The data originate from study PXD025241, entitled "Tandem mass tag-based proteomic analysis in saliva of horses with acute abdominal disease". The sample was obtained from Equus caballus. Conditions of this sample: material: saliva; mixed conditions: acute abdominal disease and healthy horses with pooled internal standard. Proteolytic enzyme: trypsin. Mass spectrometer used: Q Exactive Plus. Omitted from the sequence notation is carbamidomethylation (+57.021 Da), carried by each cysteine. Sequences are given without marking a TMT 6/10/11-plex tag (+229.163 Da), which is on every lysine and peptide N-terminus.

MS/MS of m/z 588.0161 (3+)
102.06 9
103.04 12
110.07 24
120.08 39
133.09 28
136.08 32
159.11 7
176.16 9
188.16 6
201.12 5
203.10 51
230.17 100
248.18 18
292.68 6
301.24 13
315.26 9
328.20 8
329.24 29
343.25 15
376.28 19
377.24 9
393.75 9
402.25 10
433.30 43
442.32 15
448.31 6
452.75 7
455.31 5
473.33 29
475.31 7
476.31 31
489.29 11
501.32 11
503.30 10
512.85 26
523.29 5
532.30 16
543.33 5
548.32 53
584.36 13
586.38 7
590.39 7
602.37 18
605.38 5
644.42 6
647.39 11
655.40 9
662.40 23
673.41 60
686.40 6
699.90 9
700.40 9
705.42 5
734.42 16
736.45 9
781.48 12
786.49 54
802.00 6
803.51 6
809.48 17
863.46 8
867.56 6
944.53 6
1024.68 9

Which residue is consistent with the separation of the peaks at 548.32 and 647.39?
Between the peaks lies a gap of 99.07, matching valine (V), for which the residue mass is 99.07.

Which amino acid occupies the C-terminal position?
K = lysine.

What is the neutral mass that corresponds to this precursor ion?
1761.026 Da; that is (m/z − 1.00728) times 3.

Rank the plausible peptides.
  ATVTALIESVDGK, 0.99

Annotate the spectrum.
y1 376.28 | y2 433.30 | y3 548.32 | y4 647.39 | y5 734.42 | y6 863.46 | b2 402.25 | b3 501.32 | b4 602.37 | b5 673.41 | b6 786.49 | b4-H2O 584.36 | b5-H2O 655.40 | a3 473.33 | imm(E) 102.06 | intact tag 230.17

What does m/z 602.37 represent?
mz=602.37; ion=b4; description=the first 4 residues (ATVT), charge 1+

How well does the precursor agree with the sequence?
Error in ppm: -1.4 (calculated m/z 588.0169).